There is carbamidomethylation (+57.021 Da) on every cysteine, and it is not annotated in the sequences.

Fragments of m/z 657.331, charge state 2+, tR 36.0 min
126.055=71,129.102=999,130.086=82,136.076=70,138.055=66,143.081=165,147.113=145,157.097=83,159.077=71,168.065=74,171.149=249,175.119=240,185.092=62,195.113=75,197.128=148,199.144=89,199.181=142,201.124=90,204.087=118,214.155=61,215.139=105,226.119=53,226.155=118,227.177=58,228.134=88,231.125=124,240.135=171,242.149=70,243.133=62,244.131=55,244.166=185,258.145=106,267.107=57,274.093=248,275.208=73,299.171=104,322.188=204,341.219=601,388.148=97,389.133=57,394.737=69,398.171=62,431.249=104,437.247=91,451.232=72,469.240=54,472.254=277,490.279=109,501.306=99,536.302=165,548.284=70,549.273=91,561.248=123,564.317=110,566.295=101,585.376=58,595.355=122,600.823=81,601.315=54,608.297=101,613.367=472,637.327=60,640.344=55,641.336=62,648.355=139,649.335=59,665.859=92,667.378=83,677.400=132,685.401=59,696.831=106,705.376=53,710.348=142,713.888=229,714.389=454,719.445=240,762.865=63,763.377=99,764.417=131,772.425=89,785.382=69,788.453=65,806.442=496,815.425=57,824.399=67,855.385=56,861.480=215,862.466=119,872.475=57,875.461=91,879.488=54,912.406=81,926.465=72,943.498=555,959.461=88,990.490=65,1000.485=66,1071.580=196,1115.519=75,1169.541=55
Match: VVDNS(ph)PPALPPK
Confidence: probable
PTMs: phosphorylation on S5
Formula: C56H93N14O20P
Explained intensity: 23%
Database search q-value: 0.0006
Protein match: CRK SH3-binding GNRP (Rapgef1, Q3UHC1)
Species: Mus musculus
Observed mass: 1312.647 Da
What each peak is: 129.102 -> y1-H2O | 341.219 -> y3 | 171.149 -> a2 | 719.445 -> y7 | 244.166 -> y2 | 147.113 -> y1 | 226.155 -> y2-H2O | 875.461 -> b9-H3PO4 | 199.144 -> b2 | 130.086 -> y1-NH3 | 1115.519 -> y10 | 394.737 -> y8-H3PO4++ | 1000.485 -> y9

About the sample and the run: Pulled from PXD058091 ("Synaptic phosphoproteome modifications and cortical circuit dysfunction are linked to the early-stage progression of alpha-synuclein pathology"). The analysed material came from Mus musculus. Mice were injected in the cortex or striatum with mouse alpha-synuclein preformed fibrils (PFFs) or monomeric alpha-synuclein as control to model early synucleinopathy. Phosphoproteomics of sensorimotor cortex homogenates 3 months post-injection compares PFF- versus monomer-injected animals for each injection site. Sample conditions: strain: C57; material: sensorimotor cortex homogenate; treatment: monomeric alpha-synuclein (control); time: 3 months post-injection; extract: phosphopeptide enrichment (PolyMAC). Cleaved with trypsin. MS/MS on Orbitrap Fusion Lumos, fragmentation by HCD.